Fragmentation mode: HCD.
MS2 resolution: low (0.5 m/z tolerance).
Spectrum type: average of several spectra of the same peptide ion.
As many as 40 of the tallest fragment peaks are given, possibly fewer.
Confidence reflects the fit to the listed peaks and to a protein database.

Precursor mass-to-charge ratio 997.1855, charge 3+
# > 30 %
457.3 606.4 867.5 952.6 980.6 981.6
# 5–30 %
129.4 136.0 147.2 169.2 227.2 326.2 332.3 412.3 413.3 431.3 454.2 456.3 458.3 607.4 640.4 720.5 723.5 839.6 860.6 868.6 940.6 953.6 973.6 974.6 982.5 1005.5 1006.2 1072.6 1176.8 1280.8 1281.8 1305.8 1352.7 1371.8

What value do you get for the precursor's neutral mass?
A neutral mass of 2988.535 Da follows from (m/z − 1.00728) × 3.

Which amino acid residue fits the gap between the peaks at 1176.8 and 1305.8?
A gap of 129.0 fits glutamate (E), residue mass 129.0.

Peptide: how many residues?
Length: 26 residues.

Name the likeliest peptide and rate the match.
1. RIADYTFIPVEQGEGLQVLHYEVGQK (99%)

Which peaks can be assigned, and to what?
147.2 is y1 | 332.3 is y3 | 431.3 is y4 | 723.5 is y6 | 860.6 is y7 | 973.6 is y8 | 1072.6 is y9 | 1005.5 is y18 2+ | 456.3 is b4 | 720.5 is b6 | 867.5 is b7 | 980.6 is b8 | 1176.8 is b10 | 1305.8 is b11 | 952.6 is a8 | 868.6 is b7 13C | 974.6 is y8 13C | 981.6 is b8 13C

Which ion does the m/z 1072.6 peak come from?
m/z: 1072.6 | Ion: y9 | Description: the last 9 residues (VLHYEVGQK), charge 1+

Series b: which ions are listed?
b4, b6, b7, b8, b10 and b11.

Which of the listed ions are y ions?
y1, y3, y4, y6, y7, y8, y9 and y18.